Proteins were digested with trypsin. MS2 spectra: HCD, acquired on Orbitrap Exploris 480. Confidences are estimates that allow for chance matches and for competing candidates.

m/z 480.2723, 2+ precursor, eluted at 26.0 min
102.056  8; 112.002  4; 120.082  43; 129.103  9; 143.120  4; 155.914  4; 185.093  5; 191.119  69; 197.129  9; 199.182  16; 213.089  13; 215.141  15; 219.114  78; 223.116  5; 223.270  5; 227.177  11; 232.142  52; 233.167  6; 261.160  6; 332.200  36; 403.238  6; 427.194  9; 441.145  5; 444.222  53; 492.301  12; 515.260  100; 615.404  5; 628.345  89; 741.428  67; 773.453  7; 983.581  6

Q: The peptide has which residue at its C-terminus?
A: It is arginine (R).

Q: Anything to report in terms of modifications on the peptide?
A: Modifications to report: none.

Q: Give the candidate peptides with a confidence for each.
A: AFLLAPDGR [almost certain]

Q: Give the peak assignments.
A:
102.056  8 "?"; 112.002  4 "?"; 120.082  43 "immonium F"; 129.103  9 "?"; 143.120  4 "?"; 155.914  4 "?"; 185.093  5 "internal PD-28"; 191.119  69 "a2"; 197.129  9 "?"; 199.182  16 "internal LL-28"; 213.089  13 "internal PD"; 215.141  15 "?"; 219.114  78 "b2"; 223.116  5 "?"; 223.270  5 "?"; 227.177  11 "internal LL"; 232.142  52 "y2"; 233.167  6 "internal FL-28"; 261.160  6 "internal FL"; 332.200  36 "b3"; 403.238  6 "?"; 427.194  9 "y4-17"; 441.145  5 "?"; 444.222  53 "y4"; 492.301  12 "?"; 515.260  100 "y5"; 615.404  5 "?"; 628.345  89 "y6"; 741.428  67 "y7"; 773.453  7 "?"; 983.581  6 "?"

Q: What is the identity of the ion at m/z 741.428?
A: The peak at m/z 741.428 is y7: the last 7 residues (LLAPDGR), charge 1+.

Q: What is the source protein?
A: Apolipoprotein N-acyltransferase (lnt, A0A4V0YQY4, Solidesulfovibrio carbinolicus), residues 308 to 316.

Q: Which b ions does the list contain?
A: b2 and b3.

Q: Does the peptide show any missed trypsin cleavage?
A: Missed cleavages: none.